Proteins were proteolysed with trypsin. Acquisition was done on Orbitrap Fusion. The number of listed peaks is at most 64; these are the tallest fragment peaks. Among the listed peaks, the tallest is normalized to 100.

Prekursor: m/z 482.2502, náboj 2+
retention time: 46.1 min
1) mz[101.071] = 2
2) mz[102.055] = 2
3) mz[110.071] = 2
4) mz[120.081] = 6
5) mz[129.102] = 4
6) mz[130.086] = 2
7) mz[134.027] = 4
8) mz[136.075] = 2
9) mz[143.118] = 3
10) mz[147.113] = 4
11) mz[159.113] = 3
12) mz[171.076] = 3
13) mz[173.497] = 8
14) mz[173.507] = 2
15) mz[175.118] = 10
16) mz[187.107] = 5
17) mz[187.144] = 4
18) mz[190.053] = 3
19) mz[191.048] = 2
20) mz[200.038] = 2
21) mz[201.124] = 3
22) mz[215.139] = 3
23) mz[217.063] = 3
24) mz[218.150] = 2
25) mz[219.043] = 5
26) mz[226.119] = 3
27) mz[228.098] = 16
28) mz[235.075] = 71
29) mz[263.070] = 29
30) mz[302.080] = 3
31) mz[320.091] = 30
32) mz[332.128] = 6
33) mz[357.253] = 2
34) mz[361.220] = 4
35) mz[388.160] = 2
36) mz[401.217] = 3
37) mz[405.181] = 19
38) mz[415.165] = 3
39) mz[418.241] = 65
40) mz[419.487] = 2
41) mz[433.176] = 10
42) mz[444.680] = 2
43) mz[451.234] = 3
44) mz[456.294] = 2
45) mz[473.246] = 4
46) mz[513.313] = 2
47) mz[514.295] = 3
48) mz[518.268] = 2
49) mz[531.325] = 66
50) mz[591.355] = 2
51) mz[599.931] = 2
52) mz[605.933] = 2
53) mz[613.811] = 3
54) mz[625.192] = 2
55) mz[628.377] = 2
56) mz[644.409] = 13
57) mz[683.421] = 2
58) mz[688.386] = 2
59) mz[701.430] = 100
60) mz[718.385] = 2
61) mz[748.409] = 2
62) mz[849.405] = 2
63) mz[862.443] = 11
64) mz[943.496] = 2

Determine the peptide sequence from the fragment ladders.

The precursor's neutral mass is 962.486 Da, given m/z 482.2502 and charge 2+.

The y series is read from the C-terminus and starts from water plus a proton (19.018):
y1 175.118: +156.100 = R
y3 361.220: +186.102 = perhaps S + V (order unknown)
y4 418.241: +57.021 = G
y5 531.325: +113.084 = L/I
y6 644.409: +113.084 = L/I
y7 701.430: +57.021 = G
y8 862.443: +161.013 = C(+58.01)
End of the y ladder to MH+: 101.05 = T

Take a proton (1.007) as the start and read the b series from the N-terminus:
b2 263.070: +262.063 = perhaps C(+58.01) + T, or D + M(+15.99), or M + M (order unknown)
b3 320.091: +57.021 = G
b4 433.176: +113.085 = L/I

Together the steps give TC[Carboxymethyl]GLLG(186.102 Da)R, with each open stretch written as its mass. Leu and Ile weigh the same, so both are written L.

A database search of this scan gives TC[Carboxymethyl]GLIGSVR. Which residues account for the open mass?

186.102: SV, 186.100 by calculation
Total: 962.486 Da calculated, 962.486 Da from the precursor.

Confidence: 0.99
What each peak is:
159.113	internal-SV-CO
175.118	y1
187.107	internal-SV
191.048	internal-C[Carboxymethyl]G-CO
219.043	internal-C[Carboxymethyl]G
235.075	a2
263.070	b2
302.080	b3-H2O
320.091	b3
332.128	internal-C[Carboxymethyl]GL
361.220	y3
401.217	y4-NH3
405.181	a4
415.165	b4-H2O
418.241	y4
433.176	b4
473.246	precursor-H2O++
513.313	y5-H2O
514.295	y5-NH3
531.325	y5
644.409	y6
683.421	y7-H2O
701.430	y7
862.443	y8